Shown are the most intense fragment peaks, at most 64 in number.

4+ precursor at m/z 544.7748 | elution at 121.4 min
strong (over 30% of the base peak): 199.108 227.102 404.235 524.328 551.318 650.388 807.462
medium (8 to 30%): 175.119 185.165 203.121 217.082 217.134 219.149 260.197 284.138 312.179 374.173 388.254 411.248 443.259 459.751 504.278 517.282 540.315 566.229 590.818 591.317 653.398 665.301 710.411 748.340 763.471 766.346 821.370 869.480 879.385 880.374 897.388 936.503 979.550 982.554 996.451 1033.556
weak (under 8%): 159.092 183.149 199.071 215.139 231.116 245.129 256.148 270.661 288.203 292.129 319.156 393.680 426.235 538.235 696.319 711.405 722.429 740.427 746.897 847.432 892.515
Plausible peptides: {"ANNHEVTMVFPEPWLVHR": "secure"}
Backbone bonds with an ion: 13 of 17; Precursor neutral mass: 2175.070 Da; Order not shown by the fragments: A1-E5
Assignments: 175.119 (y1) | 312.179 (y2) | 411.248 (y3) | 524.328 (y4) | 710.411 (y5) | 807.462 (y6) | 404.235 (y6++) | 936.503 (y7) | 1033.556 (y8) | 517.282 (y8++) | 590.818 (y9++) | 566.229 (b5) | 665.301 (b6) | 766.346 (b7) | 897.388 (b8) | 996.451 (b9) | 459.751 (y7-H2O++) | 748.340 (b7-H2O) | 879.385 (b8-H2O) | 538.235 (a5) | 199.108 (int PE-CO) | 203.121 (int MV-CO) | 217.134 (int FP-CO) | 227.102 (int PE) | 231.116 (int MV) | 245.129 (int FP) | 284.138 (int PW) | 374.173 (int FPE) | 159.092 (W immonium) | 591.317 (y9++ M+1)

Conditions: The biological source of the sample is Arabidopsis thaliana. Sample details: material: seedlings; time: 8 days growth, 6 h biotin labelling; medium: liquid medium; extract: streptavidin-purified biotinylated proteins, on-bead trypsin digest. Enzyme: trypsin. Measured on Q Exactive Plus.